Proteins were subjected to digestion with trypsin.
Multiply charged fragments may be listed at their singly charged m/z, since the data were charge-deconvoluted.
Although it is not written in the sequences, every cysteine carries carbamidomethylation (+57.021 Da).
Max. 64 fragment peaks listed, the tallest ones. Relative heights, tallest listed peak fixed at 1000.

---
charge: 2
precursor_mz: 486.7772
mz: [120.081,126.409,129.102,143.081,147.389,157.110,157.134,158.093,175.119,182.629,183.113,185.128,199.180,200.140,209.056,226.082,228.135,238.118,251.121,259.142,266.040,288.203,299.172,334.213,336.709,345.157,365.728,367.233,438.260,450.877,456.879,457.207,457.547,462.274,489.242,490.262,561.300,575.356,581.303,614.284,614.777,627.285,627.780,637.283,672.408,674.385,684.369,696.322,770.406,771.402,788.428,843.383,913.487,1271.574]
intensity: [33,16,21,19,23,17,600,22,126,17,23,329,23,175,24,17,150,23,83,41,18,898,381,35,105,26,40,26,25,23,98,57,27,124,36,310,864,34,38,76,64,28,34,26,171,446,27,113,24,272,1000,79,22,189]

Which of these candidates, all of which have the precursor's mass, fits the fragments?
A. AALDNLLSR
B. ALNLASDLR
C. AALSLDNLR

B fits best. The matched b and y ions number 2 for A, 8 for B and 4 for C.

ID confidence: near certain, 99%
Fragment annotation:
y1-H2O+: 157.110
a2+: 157.134
y1-NH3+: 158.093
y1+: 175.119
b2+: 185.128
internal LN-CO: 200.140
internal LN: 228.135
y2+: 288.203
b3+: 299.172
y4+: 490.262
y5+: 561.300
y6+: 674.385
y7-NH3+: 771.402
y7+: 788.428